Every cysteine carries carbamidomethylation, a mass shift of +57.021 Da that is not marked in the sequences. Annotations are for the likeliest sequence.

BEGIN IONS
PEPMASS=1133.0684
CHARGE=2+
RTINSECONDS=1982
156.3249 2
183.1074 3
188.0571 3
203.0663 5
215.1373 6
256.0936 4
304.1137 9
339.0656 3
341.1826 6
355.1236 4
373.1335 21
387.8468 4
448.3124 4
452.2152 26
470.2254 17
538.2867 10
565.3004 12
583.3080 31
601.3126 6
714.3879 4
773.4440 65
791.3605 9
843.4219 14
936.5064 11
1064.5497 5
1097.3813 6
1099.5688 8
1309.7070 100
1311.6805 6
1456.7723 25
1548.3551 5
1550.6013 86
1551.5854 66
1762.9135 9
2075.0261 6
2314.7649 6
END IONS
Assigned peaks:
203.07: b2
304.11: b3
373.13: b4-H2O
773.44: y6
791.36: b8-H2O
936.51: y7
1099.57: y8
1309.71: y10
1456.77: y11
Potential peptides:
1. SDTSITGFFPIYYPWMIVK (confidence 0.90)
Modifications: none
Elemental formula: C111H157N21O28S
Precursor mass error: -0.2 ppm
Cleavages seen: 7 of 18
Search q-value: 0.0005

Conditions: Protein cleavage by trypsin.